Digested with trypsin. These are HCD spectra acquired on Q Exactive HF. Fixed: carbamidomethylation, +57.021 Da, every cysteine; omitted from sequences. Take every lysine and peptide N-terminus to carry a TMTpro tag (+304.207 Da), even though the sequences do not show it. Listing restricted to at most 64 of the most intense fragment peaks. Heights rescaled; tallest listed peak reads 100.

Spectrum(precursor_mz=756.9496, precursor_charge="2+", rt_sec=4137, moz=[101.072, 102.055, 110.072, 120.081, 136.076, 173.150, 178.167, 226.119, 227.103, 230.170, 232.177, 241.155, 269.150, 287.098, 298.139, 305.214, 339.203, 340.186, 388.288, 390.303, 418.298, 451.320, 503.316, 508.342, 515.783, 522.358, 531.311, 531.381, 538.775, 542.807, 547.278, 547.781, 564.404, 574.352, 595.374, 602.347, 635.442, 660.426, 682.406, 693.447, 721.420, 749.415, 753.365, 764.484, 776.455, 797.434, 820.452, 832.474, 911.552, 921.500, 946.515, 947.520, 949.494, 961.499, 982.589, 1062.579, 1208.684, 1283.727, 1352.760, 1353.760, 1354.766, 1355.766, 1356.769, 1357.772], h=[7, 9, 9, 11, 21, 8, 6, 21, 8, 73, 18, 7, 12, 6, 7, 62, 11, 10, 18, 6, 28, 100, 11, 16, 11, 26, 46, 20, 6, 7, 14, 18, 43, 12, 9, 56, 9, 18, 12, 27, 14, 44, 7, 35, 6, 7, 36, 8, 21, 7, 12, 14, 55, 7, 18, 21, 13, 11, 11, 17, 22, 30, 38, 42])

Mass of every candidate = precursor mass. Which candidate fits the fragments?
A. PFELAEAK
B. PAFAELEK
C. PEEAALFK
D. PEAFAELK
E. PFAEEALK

Option: D; peptide: PEAFAELK. b and y ions that find a matching peak: 3 for A, 4 for B, 4 for C, 12 for D and 7 for E.

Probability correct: 99%
Annotated peaks: 451.320 = y_1, 305.214 = tag ion, 602.347 = b_3, 949.494 = b_6, 531.311 = b_2, 749.415 = b_4, 564.404 = y_2, 820.452 = b_5, 764.484 = y_4, 693.447 = y_3, 911.552 = y_5, 1062.579 = b_7, 982.589 = y_6, 721.420 = a_4, 574.352 = a_3, 120.081 = immonium F, 503.316 = a_2, 102.055 = immonium E, 921.500 = a_6